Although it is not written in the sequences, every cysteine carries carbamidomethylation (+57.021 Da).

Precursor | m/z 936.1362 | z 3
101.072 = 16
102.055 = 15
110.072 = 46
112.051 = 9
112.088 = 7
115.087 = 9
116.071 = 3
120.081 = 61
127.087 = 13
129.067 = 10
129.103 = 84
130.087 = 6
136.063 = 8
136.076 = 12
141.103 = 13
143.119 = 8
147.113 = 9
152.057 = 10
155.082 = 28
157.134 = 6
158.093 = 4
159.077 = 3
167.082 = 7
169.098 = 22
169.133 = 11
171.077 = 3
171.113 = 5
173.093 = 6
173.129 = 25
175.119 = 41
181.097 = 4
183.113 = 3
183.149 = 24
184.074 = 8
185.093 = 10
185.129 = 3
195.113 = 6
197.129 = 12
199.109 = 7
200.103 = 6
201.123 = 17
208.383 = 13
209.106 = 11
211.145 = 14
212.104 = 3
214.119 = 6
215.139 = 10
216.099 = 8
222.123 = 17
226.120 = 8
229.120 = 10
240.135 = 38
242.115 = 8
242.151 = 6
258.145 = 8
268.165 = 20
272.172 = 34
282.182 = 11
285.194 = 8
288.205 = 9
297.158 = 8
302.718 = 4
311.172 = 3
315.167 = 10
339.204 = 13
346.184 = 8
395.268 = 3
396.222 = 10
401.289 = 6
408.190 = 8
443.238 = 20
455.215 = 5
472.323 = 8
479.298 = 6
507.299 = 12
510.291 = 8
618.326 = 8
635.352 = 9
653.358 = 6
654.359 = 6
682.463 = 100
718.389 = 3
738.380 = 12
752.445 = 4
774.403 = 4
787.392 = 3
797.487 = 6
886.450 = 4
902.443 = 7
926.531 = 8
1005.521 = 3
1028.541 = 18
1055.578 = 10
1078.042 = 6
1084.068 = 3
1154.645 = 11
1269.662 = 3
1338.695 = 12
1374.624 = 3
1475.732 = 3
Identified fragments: y1 +R at 175.119; y2 +L at 288.205; y3 +L at 401.289; y4 +A at 472.323; y6 +PL at 682.463; y7 +D at 797.487; y8 +E at 926.531; y9 +E at 1055.578; y10 +V at 1154.645; y11 +D at 1269.662; b2 +EK at 258.145; b3 +G at 315.167; b6 +PLQ at 653.358; y1-NH3 at 158.093; y12-H3PO4 at 1338.695; y13-H3PO4 at 1475.732; y13-H3PO4²⁺ at 738.380; y19-H3PO4²⁺ at 1028.541; b2-H2O at 240.135; b3-H2O at 297.158; b5-H2O at 507.299; b6-H2O at 635.352; a1 at 102.055; int GPL at 268.165; int PAL at 282.182; int PLQ at 339.204; int PALL at 395.268; int GPLQ at 396.222; int EDPL at 455.215; int PALLD at 510.291; immonium Q at 101.072; immonium H at 110.072; immonium R-NH3 at 112.088
Top hit: EKGPLQPALLDAHS[+79.9663]DVEEDPLALLR 0.99
Mods: phosphorylation on S14
Precursor error: -2.9 ppm
Intensity explained: 40%
Cleavages seen: 13 of 24
Protein match: ATP-dependent RNA helicase dbp-4 (dbp-4, Q7RZ35)

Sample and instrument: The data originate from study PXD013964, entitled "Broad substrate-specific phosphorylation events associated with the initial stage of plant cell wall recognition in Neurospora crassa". Origin (species): Neurospora crassa. Experimental condition: strain: FGSC 2489; genotype: wild type; medium: Vogel's salts, pre-grown on 2% sucrose; treatment: glucomannodextrins; dose: 2 mM; time: 2 minute; extract: IMAC phosphopeptide enrichment. Protein digestion was performed with trypsin. These spectra were measured on Q Exactive.